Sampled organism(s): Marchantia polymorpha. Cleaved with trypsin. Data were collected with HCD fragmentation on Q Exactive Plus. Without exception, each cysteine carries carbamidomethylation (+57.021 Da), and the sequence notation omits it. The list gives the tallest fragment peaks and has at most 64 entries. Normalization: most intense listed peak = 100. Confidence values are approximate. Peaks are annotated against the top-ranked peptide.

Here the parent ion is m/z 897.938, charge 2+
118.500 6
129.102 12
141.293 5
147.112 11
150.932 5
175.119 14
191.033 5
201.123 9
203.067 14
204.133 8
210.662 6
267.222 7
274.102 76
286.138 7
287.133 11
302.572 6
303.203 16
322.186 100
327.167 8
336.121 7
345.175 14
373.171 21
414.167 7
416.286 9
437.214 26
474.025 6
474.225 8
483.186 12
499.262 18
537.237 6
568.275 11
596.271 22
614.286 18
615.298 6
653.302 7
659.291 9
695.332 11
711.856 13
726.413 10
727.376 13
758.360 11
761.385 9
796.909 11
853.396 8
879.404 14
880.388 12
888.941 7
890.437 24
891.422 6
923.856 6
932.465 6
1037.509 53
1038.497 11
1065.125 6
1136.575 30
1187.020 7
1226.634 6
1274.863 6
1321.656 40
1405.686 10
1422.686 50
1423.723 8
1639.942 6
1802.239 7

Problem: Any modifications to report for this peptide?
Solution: No, none.

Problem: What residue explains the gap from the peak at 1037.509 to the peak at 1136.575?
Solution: Gap: 99.066 | Match: valine (V) | Residue mass: 99.068

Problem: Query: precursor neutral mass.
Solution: 1793.861 Da, i.e. (m/z − 1.00728) × 2.

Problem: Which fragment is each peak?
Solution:
mz,ion
147.112,y1 +K
499.262,y4 +HNT
614.286,y5 +D
727.376,y6 +I
890.437,y7 +Y
1037.509,y8 +F
1136.575,y9 +V
1321.656,y11 +GQ
1422.686,y12 +T
711.856,y12²⁺
761.385,y13²⁺ +V
796.909,y14²⁺ +A
203.067,b2 +SD
274.102,b3 +A
373.171,b4 +V
474.225,b5 +T
659.291,b7 +GQ
758.360,b8 +V
129.102,y1-H2O
345.175,y3-NH3
596.271,y5-H2O
1405.686,y12-NH3
888.941,parent-H2O²⁺
201.123,VT internal
286.138,DAV internal
287.133,TGQ internal

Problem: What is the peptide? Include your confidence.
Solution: SDAVTGQVFYIDHNTK
Est. probability: 0.99

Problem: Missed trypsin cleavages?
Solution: Missed cleavages: none.

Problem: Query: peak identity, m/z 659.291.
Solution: The peak at m/z 659.291 is b7: the first 7 residues (SDAVTGQ), charge 1+.

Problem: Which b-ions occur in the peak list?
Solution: b2, b3, b4, b5, b7 and b8.